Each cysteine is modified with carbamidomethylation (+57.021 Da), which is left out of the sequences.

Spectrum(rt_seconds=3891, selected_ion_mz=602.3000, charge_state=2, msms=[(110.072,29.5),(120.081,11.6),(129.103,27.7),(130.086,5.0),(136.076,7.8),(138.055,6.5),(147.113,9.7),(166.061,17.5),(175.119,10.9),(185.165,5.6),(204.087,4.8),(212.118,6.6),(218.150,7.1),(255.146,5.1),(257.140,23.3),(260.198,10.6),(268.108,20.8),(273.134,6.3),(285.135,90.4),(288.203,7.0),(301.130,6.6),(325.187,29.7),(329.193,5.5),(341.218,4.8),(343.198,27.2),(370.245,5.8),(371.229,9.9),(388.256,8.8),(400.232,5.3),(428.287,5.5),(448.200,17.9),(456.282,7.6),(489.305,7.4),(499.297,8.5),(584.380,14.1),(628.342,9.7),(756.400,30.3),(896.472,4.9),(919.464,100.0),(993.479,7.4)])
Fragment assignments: 175.119 -> y1, 329.193 -> y3, 400.232 -> y4, 499.297 -> y5, 628.342 -> y6, 756.400 -> y7, 919.464 -> y8, 285.135 -> b2, 448.200 -> b3, 255.146 -> y2-NH3, 257.140 -> a2, 273.134 -> int HY-CO, 301.130 -> int HY, 325.187 -> int VAGP, 110.072 -> H immonium, 120.081 -> F immonium, 136.076 -> Y immonium
Best match: FHYQEVAGPR
Certainty: 0.99
Modified residues: none
Theoretical neutral mass: 1202.5833 Da
Matched intensity: 63%
Bonds covered: 7 of 9
Protein match: Zinc finger and SCAN domain-containing protein 29 (ZSCAN29, Q8IWY8)
Location: 24-33
Taxon: Homo sapiens
Stretches of unproven order: F1-H2, G8-P9

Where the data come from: The origin of the sample is Homo sapiens. Sample details: strain: HEK293T; material: cells; method: Q Exactive, data-dependent MS/MS. enzyme=trypsin. Note that fragmentation was by HCD.